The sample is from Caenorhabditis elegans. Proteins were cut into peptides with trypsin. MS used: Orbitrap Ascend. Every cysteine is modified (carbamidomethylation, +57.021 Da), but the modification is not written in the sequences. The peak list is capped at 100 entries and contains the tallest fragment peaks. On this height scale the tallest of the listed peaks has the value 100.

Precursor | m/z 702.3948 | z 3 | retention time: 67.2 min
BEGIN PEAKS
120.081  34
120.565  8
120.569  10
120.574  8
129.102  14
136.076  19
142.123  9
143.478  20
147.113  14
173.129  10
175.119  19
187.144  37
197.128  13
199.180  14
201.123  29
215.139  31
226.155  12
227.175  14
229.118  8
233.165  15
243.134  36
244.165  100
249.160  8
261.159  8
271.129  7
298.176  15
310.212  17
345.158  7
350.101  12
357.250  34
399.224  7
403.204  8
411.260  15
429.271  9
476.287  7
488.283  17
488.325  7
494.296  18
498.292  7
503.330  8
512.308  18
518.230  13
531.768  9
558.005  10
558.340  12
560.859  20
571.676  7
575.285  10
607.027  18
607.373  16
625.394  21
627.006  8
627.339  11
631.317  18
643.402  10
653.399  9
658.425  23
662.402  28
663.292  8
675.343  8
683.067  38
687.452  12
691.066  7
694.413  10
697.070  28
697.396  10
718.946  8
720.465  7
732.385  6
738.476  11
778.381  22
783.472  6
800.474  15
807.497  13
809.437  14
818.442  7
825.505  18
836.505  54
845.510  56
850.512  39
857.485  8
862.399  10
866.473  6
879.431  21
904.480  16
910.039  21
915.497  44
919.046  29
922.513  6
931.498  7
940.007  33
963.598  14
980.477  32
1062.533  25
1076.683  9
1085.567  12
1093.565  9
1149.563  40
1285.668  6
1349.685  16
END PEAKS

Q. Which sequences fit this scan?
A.
  LTITTILSLSM(+15.99)DVNVMLPK (0.99)

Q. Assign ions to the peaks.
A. y1+ 147.113; y2+ 244.165; y3+ 357.250; y7+ 800.474; y8+ 915.497; y9+ 1062.533; y9++ 531.768; y10+ 1149.563; y10++ 575.285; y12+ 1349.685; y12++ 675.343; b2+ 215.139; b4+ 429.271; b6+ 643.402; y1-H2O+ 129.102; y2-H2O+ 226.155; y10-CH4SO+ 1085.567; b2-H2O+ 197.128; b3-H2O+ 310.212; b4-H2O+ 411.260; b5-H2O+ 512.308; b6-H2O+ 625.394; b7-H2O+ 738.476; b8-H2O+ 825.505; a2+ 187.144; NVM internal 345.158; SM(+15.99)D internal 350.101

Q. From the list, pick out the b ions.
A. b2, b4 and b6.

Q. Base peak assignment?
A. Ion: y2+. m/z: 244.165. Corresponds to the last 2 residues (PK), charge 1+.

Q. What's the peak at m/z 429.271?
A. The peak at m/z 429.271 belongs to b4+, i.e. the first 4 residues (LTIT), charge 1+.